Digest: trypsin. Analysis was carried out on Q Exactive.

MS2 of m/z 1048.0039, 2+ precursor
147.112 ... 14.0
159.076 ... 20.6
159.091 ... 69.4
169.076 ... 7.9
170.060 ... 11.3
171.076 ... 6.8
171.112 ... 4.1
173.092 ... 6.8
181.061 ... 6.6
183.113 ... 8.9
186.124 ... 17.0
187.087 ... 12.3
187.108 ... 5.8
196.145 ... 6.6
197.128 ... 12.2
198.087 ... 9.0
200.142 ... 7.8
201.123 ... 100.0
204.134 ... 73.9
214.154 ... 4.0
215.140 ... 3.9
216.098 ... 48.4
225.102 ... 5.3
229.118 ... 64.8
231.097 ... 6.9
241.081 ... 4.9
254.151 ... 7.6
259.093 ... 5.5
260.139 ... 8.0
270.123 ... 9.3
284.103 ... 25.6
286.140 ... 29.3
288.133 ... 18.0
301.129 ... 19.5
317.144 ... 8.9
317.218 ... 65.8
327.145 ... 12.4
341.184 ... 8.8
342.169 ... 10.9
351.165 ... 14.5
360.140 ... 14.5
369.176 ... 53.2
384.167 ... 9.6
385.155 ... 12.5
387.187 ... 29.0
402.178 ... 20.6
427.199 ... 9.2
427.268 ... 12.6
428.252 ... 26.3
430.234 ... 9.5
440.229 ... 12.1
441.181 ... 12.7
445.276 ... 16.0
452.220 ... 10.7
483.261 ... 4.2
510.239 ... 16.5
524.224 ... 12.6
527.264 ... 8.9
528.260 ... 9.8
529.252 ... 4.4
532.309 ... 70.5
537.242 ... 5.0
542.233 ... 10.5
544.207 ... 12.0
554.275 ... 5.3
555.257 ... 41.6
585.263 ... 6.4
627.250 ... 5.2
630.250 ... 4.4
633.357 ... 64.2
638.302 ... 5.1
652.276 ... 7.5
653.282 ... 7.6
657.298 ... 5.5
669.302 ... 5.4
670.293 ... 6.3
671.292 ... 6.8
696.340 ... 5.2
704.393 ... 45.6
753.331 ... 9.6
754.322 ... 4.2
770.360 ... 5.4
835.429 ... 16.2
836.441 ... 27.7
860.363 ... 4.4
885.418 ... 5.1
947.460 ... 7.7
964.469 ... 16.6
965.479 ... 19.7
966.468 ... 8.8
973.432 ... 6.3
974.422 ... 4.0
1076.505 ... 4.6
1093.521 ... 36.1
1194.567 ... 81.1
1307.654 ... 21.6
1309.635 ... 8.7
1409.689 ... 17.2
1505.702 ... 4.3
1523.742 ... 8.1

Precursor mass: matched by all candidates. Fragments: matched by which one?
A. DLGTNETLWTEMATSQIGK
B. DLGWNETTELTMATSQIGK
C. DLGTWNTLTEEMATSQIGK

Option C, DLGTWNTLTEEMATSQIGK. Matching the b and y ions to the spectrum gives 12 for A, 10 for B and 15 for C.

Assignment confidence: 0.99
Annotation: 147.112: y1 | 159.076: internal GT | 159.091: imm W | 171.112: internal LG | 173.092: internal AT | 186.124: y2-H2O | 187.108: y2-NH3 | 197.128: internal TL-H2O | 198.087: internal NT-H2O | 201.123: a2 | 204.134: y2 | 215.140: internal TL | 216.098: internal NT | 229.118: b2 | 231.097: internal TE | 241.081: internal EE-H2O | 259.093: internal EE | 260.139: internal TW-CO | 270.123: internal TW-H2O | 286.140: b3 | 288.133: internal TW | 301.129: internal WN | 317.144: internal TSQ | 317.218: y3 | 360.140: internal TEE | 369.176: b4-H2O | 384.167: internal TWN-H2O | 387.187: b4 | 402.178: internal TWN | 427.268: y4-H2O | 428.252: y4-NH3 | 445.276: y4 | 532.309: y5 | 555.257: b5-H2O | 633.357: y6 | 669.302: b6-H2O | 696.340: y13-NH3²⁺ | 704.393: y7 | 835.429: y8 | 964.469: y9 | 965.479: y9 isotope | 1093.521: y10 | 1194.567: y11 | 1307.654: y12 | 1505.702: y14-NH3